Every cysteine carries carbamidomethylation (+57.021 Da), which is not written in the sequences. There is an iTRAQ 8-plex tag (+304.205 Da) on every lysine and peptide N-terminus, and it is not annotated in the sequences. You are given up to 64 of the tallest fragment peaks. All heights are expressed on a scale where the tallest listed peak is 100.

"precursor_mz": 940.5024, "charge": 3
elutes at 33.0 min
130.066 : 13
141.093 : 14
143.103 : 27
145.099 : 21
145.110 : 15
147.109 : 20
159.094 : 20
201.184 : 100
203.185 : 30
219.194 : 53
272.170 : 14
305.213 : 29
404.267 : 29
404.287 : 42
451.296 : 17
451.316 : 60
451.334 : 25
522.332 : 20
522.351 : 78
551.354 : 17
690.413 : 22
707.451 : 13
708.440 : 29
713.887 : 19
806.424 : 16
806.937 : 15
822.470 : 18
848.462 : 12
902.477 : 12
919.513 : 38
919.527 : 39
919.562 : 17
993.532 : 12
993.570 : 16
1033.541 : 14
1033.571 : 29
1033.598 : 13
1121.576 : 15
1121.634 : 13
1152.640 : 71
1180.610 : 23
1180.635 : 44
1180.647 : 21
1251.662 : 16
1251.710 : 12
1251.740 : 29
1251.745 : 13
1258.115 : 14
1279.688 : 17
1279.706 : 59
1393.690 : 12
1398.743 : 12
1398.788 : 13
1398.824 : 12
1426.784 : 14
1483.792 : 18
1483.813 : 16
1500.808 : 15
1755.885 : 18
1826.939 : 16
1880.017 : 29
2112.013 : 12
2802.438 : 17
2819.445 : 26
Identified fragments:
m/z 522.35: y2+
m/z 1152.64: a7+
m/z 451.32: y1+
m/z 1279.71: b8+
m/z 404.29: b1+
m/z 919.53: b5+
m/z 708.44: y3+
m/z 305.21: tag ion
m/z 1033.57: b6+
m/z 690.41: b3-NH3+
m/z 1180.65: b7+
m/z 159.09: imm. W
m/z 713.89: b9++
m/z 1483.79: b10+
m/z 1755.89: b13+
m/z 822.47: y4+
m/z 551.35: b2+
m/z 806.42: b11++
m/z 1826.94: b14+
m/z 1426.78: b9+
m/z 707.45: b3+
m/z 1393.69: y11+
m/z 1251.71: a8+
m/z 993.53: y6+
Suggested sequence: VFRPDNFVFGQSGAGNNWAK
Est. probability: 99%
Chemical formula: C115[13C]14H191N35[15N]2O34
Calculated mass: 2818.4765 Da
Precursor error: +3.2 ppm
Cleavages seen: 16 of 19
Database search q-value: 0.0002

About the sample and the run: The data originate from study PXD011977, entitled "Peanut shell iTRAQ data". Derived from Arachis hypogaea. Conditions of this sample: run type: fraction series; material: shell; extract: high-pH reversed-phase peptide fraction; itraq channels: mixed treatment conditions. The sample was digested using trypsin. Which instrument? TripleTOF 5600.